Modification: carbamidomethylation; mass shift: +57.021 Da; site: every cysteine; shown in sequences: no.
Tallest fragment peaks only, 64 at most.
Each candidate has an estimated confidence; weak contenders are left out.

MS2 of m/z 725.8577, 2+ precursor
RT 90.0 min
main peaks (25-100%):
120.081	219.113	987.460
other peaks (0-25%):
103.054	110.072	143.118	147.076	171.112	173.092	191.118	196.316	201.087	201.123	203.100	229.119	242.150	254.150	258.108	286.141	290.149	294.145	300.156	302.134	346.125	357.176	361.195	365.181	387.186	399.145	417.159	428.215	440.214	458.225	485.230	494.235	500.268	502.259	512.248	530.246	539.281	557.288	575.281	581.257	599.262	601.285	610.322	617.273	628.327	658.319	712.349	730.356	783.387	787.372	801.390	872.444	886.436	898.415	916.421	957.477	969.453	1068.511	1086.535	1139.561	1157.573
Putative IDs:
  AETDLSLADAVAFAG - secure, 99%
PTMs: none
Molecular formula: C63H99N15O24
Calculated mass: 1449.6987 Da
Precursor error: +1.5 ppm
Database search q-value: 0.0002
Protein's organism: Sordaria macrospora
Peptide ends: one end was not made by the enzyme
Annotation: 120.081 -> imm F, 219.113 -> internal-AF, 987.460 -> b10, 191.118 -> internal-AF-CO, 147.076 -> y2, 201.087 -> b2, 969.453 -> b10-H2O, 916.421 -> b9, 173.092 -> a2, 294.145 -> y3, 530.246 -> b5, 599.262 -> b6-H2O, 1068.511 -> b11-H2O, 357.176 -> internal-ADAV, 1086.535 -> b11, 417.159 -> b4, 1157.573 -> b12, 730.356 -> b7, 801.390 -> b8, 290.149 -> internal-AFA, 258.108 -> internal-ADA, 712.349 -> b7-H2O, 387.186 -> internal-SLAD, 783.387 -> b8-H2O, 898.415 -> b9-H2O, 617.273 -> b6, 302.134 -> b3, 286.141 -> internal-DAV, 171.112 -> internal-AV, 1139.561 -> b12-H2O, 300.156 -> internal-LAD, 201.123 -> internal-LS, 399.145 -> b4-H2O, 365.181 -> y4, 242.150 -> internal-AVA, 346.125 -> internal-ETD, 229.119 -> internal-DL, 143.118 -> internal-AV-CO

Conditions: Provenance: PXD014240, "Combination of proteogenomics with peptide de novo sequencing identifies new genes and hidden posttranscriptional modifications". The sample was sourced from Sordaria macrospora. Sample conditions: strain: R19027 (wild type); genotype: wild type; genome: PRJNA391581; material: mycelium; time: 7 days; medium: BMM liquid medium; method: trypsin digestion, pH 8. Peptides were generated by digestion with trypsin.